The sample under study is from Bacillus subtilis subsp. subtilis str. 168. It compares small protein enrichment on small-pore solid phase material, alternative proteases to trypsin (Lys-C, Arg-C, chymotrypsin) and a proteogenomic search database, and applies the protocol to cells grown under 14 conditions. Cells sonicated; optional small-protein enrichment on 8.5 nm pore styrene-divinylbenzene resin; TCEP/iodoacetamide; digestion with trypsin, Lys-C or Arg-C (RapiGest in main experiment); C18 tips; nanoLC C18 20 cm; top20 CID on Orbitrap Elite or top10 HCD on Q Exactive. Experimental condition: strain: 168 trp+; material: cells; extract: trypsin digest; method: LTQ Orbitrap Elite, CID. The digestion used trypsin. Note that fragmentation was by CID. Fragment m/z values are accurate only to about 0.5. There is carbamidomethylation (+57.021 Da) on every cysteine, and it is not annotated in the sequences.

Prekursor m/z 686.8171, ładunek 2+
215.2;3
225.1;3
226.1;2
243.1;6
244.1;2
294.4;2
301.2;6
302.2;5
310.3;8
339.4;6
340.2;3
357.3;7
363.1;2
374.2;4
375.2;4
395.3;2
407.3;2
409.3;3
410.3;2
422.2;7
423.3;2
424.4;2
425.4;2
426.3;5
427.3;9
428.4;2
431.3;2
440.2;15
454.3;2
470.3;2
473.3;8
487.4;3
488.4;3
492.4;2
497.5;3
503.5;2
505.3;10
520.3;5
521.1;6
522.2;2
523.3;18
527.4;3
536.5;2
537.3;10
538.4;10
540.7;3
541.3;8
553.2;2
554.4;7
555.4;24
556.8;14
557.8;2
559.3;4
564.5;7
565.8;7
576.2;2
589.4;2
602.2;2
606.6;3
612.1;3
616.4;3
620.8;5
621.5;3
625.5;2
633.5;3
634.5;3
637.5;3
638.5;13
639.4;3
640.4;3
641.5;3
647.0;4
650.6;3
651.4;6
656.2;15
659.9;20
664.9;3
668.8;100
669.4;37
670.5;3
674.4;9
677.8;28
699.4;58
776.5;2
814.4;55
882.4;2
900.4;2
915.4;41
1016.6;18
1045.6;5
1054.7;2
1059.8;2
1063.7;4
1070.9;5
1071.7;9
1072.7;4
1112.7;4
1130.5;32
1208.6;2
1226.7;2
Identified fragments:
mz,ion
215.2,a2
225.1,b2-H2O
243.1,b2
310.3,y2
357.3,b3
440.2,b4-H2O
473.3,y3
541.3,b5-H2O
556.8,y9-H2O²⁺
559.3,b5
674.4,b6
677.8,precursor-H2O²⁺
699.4,y5
814.4,y6
882.4,b8-H2O
900.4,b8
915.4,y7
1016.6,y8
1045.6,b9-H2O
1063.7,b9
1130.5,y9
1208.6,b10-H2O
Hits:
* EINTTDPEYYK 99%
Chemical formula: C61H89N13O23
Precursor mass error: +0.2 ppm
Intensity explained: 40%
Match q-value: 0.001
Residues the ladder does not order: E1-I2, P7-E8, Y10-K11